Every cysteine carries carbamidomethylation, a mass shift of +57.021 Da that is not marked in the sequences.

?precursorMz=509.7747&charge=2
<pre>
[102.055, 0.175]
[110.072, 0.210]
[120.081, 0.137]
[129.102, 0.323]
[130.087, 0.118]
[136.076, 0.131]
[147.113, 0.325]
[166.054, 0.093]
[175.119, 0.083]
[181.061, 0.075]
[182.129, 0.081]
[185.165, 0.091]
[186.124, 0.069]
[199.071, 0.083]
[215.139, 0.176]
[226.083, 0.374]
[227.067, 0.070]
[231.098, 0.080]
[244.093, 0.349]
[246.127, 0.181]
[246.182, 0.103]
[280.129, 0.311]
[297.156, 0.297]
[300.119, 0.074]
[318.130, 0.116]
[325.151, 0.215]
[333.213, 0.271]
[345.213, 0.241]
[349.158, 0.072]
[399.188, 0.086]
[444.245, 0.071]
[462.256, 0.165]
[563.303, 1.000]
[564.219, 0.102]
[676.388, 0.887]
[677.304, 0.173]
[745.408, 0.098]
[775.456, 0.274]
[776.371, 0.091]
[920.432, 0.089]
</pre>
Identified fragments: 147.113 y1 +K | 246.182 y2 +V | 333.213 y3 +S | 462.256 y4 +E | 563.303 y5 +T | 676.388 y6 +L | 775.456 y7 +V | 244.093 b2 +EN | 129.102 y1-18 | 130.087 y1-17 | 444.245 y4-18 | 226.083 b2-18 | 227.067 b2-17 | 325.151 b3-18 | 102.055 a1 | 215.139 int. LT | 231.098 int. TE | 300.119 int. TES-18 | 318.130 int. TES
Best candidate: ENVLTESVK
Probability correct: 99%
Modifications: none | Chemical formula: C43H75N11O17 | Precursor mass error: +0.6 ppm | Intensity explained: 65% | Backbone bonds with an ion: 7 of 8 | Source protein: Uncharacterized protein (vgf.L, A0A974DG70) | Protein positions: 135-143 | Order not fixed by the main ion series: E1-N2

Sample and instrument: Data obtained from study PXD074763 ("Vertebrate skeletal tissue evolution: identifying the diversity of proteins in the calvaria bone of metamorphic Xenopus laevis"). The sample analysed here came from Xenopus laevis. Sample details: material: calvaria bone (frontoparietal); time: stage NF60 (metamorphic tadpole). Protease used: trypsin. Source instrument: Q Exactive HF-X. The software merged each recognised isotope cluster into one peak at charge 1.